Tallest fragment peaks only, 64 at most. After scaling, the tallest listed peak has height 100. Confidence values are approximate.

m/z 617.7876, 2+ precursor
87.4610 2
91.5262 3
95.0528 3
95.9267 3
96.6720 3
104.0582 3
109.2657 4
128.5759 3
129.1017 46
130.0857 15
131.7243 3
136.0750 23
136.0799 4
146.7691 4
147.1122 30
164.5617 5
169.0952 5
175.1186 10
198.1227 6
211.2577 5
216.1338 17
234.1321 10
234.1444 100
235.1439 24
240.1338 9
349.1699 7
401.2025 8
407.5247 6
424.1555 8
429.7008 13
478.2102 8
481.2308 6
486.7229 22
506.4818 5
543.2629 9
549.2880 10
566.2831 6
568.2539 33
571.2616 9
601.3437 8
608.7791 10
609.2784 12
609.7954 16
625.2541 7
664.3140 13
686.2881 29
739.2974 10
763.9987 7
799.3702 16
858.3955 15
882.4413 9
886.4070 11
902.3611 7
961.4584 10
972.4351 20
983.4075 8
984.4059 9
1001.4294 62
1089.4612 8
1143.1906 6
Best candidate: VYNH(cam)DLSDSK (good, 90%)
Elemental formula: C52H79N15O20
Monoisotopic mass: 1233.5626 Da
Precursor mass error: -1.6 ppm
Backbone bonds with an ion: 9 of 9
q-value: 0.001
Observed mass: 1233.561 Da
Residues the ladder does not order: none
Interpreted peaks:
129.1017,y(1)-H2O
130.0857,y(1)-NH3
136.0750,Imm-Y
147.1122,y(1)
216.1338,y(2)-H2O
234.1444,y(2)
235.1439,a(2)
349.1699,y(3)
424.1555,internal-NH(cam)D
429.7008,y(7)++
478.2102,y(8)-NH3++
486.7229,y(8)++
543.2629,a(4)
549.2880,y(5)
568.2539,y(9)++
571.2616,b(4)
608.7791,parent-H2O++
609.2784,parent-NH3++
664.3140,y(6)
686.2881,b(5)
799.3702,b(6)
858.3955,y(7)
886.4070,b(7)
972.4351,y(8)
984.4059,b(8)-NH3
1001.4294,b(8)

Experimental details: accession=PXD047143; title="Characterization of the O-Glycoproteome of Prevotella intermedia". The biological material was derived from Prevotella intermedia ATCC 25611 = DSM 20706. Sample details: strain: ATCC 25611. Digest: trypsin. Instrument used: Orbitrap Fusion Lumos.